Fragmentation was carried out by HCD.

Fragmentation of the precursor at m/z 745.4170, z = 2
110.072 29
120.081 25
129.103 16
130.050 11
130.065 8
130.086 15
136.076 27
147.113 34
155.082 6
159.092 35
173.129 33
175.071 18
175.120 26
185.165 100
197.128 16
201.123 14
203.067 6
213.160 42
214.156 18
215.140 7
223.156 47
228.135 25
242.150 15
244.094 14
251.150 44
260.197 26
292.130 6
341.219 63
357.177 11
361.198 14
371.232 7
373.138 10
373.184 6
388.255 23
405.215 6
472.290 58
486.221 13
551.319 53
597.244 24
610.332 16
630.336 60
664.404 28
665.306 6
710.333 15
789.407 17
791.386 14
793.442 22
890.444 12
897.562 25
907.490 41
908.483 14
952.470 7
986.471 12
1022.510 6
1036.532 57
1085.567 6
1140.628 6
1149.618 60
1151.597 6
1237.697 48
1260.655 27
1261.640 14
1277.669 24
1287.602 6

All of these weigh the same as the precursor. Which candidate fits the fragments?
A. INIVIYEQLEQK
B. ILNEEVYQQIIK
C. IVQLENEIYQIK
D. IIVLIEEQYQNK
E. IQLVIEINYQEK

Selected: C, IVQLENEIYQIK. Ion matches (b and y): 4 for A, 4 for B, 12 for C, 1 for D and 3 for E.

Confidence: 99%
Fragment annotation: y1 147.113, y2 260.197, y3 388.255, y4 551.319, y5 664.404, y6 793.442, y7 907.490, y8 1036.532, y9 1149.618, y10 1277.669, b2 213.160, b3 341.219, y1-H2O 129.103, y1-NH3 130.086, y3-NH3 371.232, y10-NH3 1260.655, y10-H2O++ 630.336, a2 185.165, int QL-CO 214.156, int VQ 228.135, int QL 242.150, int EN 244.094, int YQ 292.130, int LEN 357.177, int ENE 373.138, int IYQ 405.215, int LENE 486.221, imm Y 136.076